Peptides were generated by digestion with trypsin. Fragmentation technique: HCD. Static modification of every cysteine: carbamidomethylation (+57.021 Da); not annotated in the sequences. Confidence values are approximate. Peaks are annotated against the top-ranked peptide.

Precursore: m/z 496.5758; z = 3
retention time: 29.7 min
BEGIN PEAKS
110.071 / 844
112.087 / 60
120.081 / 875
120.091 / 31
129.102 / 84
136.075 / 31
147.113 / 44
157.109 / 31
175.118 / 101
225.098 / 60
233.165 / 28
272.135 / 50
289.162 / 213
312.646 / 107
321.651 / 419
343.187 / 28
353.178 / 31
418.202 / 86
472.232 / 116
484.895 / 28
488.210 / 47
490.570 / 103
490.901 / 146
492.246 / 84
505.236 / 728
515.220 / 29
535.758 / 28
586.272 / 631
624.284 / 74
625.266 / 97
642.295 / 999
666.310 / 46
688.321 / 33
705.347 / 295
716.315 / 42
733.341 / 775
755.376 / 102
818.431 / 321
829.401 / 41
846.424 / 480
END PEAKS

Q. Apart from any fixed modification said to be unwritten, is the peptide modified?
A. Negative.

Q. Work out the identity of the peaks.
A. 110.071 imm H | 112.087 imm R-NH3 | 120.081 imm F | 157.109 y1-H2O+ | 175.118 y1+ | 225.098 internal HS | 272.135 y2-NH3+ | 289.162 y2+ | 312.646 y5-H2O++ | 321.651 y5++ | 343.187 b2+ | 418.202 y3+ | 472.232 b3+ | 488.210 y4-NH3+ | 490.570 precursor-H2O+++ | 490.901 precursor-NH3+++ | 492.246 b7++ | 505.236 y4+ | 535.758 b8++ | 586.272 b4+ | 624.284 y5-H2O+ | 625.266 y5-NH3+ | 642.295 y5+ | 666.310 y10++ | 705.347 a5+ | 716.315 b5-NH3+ | 733.341 b5+ | 755.376 y6+ | 818.431 a6+ | 829.401 b6-NH3+ | 846.424 b6+

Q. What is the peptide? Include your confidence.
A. RWENFIHSENR (prob. 0.99)

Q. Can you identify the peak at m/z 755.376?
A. The identity of the m/z 755.376 peak is y6+: the last 6 residues (IHSENR), charge 1+.